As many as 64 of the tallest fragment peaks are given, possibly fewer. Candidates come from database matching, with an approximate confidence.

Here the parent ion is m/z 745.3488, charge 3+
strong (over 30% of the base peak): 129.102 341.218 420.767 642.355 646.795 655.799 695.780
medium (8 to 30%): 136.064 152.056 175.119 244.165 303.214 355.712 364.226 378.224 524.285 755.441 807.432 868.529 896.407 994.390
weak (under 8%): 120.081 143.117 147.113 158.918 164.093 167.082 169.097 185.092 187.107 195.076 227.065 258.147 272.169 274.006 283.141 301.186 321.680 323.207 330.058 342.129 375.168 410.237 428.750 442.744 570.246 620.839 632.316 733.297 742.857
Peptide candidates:
1) RLKEDILENEDEQNS[Phospho]PPK	confident
Monoisotopic mass: 2233.0264 Da; Precursor error: -0.8 ppm; Matched intensity: 35%; Cleavages seen: 8 of 17; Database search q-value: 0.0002; Protein match: Sister chromatid cohesion protein PDS5 homolog B (PDS5B, Q9NTI5); Protein positions: 1269-1286; Residues whose order the peaks leave open: R1-D5, E8-E10, D11-E12, Q13-S15
Fragment annotation: y3 (341.22) | y1-H2O (129.10) | b5 (642.36) | b6 (755.44) | y8-H3PO4 (896.41) | y8 (994.39) | b7 (868.53) | y2 (244.17) | b6²⁺ (378.22) | y5-H3PO4 (524.29) | b12²⁺ (742.86) | y6-NH3 (733.30) | y1 (147.11) | y4-H3PO4 (410.24) | b10²⁺ (620.84) | y3-H2O (323.21) | b5²⁺ (321.68) | y10-H3PO4²⁺ (570.25)

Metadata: Derived from Homo sapiens. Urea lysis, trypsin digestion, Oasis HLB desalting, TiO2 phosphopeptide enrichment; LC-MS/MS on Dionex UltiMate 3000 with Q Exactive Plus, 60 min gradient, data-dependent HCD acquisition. Recorded for this sample: material: cancer cell line. Digestion: trypsin. For these measurements the instrument was Q Exactive Plus.